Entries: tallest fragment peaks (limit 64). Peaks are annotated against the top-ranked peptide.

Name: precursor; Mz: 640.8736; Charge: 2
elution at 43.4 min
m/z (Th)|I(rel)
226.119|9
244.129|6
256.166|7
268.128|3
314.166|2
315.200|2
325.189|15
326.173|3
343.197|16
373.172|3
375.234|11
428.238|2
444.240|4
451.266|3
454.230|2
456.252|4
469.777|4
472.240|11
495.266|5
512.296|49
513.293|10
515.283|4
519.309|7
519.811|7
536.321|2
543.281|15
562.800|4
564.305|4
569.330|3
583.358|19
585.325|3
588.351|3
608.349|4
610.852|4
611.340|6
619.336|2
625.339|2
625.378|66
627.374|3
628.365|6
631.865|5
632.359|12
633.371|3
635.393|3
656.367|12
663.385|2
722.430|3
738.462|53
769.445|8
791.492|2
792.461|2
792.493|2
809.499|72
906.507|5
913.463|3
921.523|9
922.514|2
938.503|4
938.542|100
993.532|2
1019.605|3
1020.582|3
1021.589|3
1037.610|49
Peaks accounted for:
375.234: y3 +SLR
512.296: y4 +H
625.378: y5 +I
738.462: y6 +I
809.499: y7 +A
938.542: y8 +E
469.777: y8++
1037.610: y9 +V
519.309: y9++
583.358: y10++ +K
244.129: b2 +DK
343.197: b3 +V
472.240: b4 +E
543.281: b5 +A
656.367: b6 +I
769.445: b7 +I
906.507: b8 +H
993.532: b9 +S
495.266: y4-NH3
608.349: y5-NH3
791.492: y7-H2O
921.523: y8-NH3
1019.605: y9-H2O
1020.582: y9-NH3
226.119: b2-H2O
325.189: b3-H2O
326.173: b3-NH3
454.230: b4-H2O
315.200: a3
515.283: a5
628.365: a6
631.865: precursor-H2O++
632.359: precursor-NH3++
451.266: internal IIHS
519.811: y9++ 13C
1021.589: y9-NH3 13C
Leading candidate: DKVEAIIHSLR (prob. 0.99)
Chemical formula: C56H97N17O17
Mass error: +6.1 ppm
Intensity explained: 86%

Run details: The biological source of the sample is Adineta vaga. enzyme=trypsin. The spectra were recorded on timsTOF Pro.